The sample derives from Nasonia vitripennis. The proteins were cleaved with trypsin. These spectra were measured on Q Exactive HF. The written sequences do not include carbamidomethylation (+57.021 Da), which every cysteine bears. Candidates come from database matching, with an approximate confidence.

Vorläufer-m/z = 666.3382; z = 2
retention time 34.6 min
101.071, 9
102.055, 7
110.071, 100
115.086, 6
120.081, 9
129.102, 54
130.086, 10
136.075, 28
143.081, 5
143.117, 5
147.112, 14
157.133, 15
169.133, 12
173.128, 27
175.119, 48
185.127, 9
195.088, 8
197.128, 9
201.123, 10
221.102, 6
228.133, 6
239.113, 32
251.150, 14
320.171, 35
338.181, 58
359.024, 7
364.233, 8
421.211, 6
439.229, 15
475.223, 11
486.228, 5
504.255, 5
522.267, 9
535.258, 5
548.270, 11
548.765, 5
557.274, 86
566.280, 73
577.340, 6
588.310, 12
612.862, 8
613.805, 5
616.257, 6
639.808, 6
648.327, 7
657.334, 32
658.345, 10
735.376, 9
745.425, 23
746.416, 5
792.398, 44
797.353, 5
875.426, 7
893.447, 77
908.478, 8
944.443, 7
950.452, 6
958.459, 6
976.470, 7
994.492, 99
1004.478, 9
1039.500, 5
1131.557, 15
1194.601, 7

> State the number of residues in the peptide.
12 residues.

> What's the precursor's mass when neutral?
(m/z − 1.00728) × 2 = 1330.662 Da.

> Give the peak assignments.
- y1 +R, 175.119
- y4 +AND, 475.223
- y5 +L, 588.310
- y6 +F, 735.376
- y7 +G, 792.398
- y8 +T, 893.447
- y9 +T, 994.492
- y10 +H, 1131.557
- y10²⁺, 566.280
- b2 +SI, 201.123
- b3 +H, 338.181
- b4 +T, 439.229
- y10-H2O²⁺, 557.274
- b3-H2O, 320.171
- b5-H2O, 522.267
- a2, 173.128
- precursor-H2O²⁺, 657.334
- LA-CO internal, 157.133
- LA internal, 185.127
- HT-H2O internal, 221.102
- HT internal, 239.113
- IH internal, 251.150
- immonium H, 110.071
- immonium F, 120.081

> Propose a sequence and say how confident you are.
SIHTTGFLANDR
Conf.: 99%

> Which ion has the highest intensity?
The ion observed at m/z 110.071 is immonium H. It represents the immonium ion of histidine.

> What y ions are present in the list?
y1, y4, y5, y6, y7, y8, y9 and y10.

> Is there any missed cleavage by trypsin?
No site was missed.

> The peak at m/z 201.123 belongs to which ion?
m/z 201.123 is labelled b2, which refers to the first 2 residues (SI), charge 1+.